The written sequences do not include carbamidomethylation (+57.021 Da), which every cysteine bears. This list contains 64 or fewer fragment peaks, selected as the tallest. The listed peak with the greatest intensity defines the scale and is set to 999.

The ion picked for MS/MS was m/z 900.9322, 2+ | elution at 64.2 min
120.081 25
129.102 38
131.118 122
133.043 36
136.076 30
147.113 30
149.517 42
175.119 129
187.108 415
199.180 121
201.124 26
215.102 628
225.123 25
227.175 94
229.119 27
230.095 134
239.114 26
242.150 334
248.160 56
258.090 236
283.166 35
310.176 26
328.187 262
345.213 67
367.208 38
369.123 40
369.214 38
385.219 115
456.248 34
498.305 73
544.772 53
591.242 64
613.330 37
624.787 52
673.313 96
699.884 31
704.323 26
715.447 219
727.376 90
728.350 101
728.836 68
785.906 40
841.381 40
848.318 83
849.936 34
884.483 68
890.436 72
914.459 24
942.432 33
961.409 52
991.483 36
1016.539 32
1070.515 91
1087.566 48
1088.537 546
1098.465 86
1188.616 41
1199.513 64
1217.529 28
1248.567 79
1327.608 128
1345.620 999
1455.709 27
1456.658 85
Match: DVLQPCPTYNDIHTK
Certainty: 99%
PTMs: only the fixed ones
Precursor error: -0.8 ppm
Bond coverage: 13 of 14
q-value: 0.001
Specificity: one end was not made by the enzyme
Matched peaks:
120.081 25 ?
129.102 38 y_1-H2O
131.118 122 ?
133.043 36 immonium C(cam)
136.076 30 immonium Y
147.113 30 y_1
149.517 42 ?
175.119 129 ?
187.108 415 a_2
199.180 121 ?
201.124 26 DI-CO internal
215.102 628 b_2
225.123 25 ?
227.175 94 ?
229.119 27 DI internal
230.095 134 PC-CO internal
239.114 26 HT internal
242.150 334 LQ internal
248.160 56 y_2
258.090 236 PC internal
283.166 35 ?
310.176 26 b_3-H2O
328.187 262 b_3
345.213 67 ?
367.208 38 y_3-H2O
369.123 40 ?
369.214 38 ?
385.219 115 y_3
456.248 34 b_4
498.305 73 y_4
544.772 53 y_9++
591.242 64 PTYND internal
613.330 37 y_5
624.787 52 y_10++
673.313 96 y_11++
699.884 31 ?
704.323 26 PTYNDI internal
715.447 219 ?
727.376 90 y_6
728.350 101 ?
728.836 68 y_12-NH3++
785.906 40 ?
841.381 40 ?
848.318 83 ?
849.936 34 ?
884.483 68 ?
890.436 72 y_7
914.459 24 ?
942.432 33 ?
961.409 52 ?
991.483 36 y_8
1016.539 32 ?
1070.515 91 ?
1087.566 48 ?
1088.537 546 y_9
1098.465 86 ?
1188.616 41 ?
1199.513 64 ?
1217.529 28 ?
1248.567 79 y_10
1327.608 128 y_11-H2O
1345.620 999 y_11
1455.709 27 ?
1456.658 85 y_12-NH3

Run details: The sample: organism: Metallosphaera javensis; material: whole cells; treatment: none (host monoculture). Peptides were produced with trypsin as the protease. Fragment spectra were generated by HCD and measured on Orbitrap Exploris 480.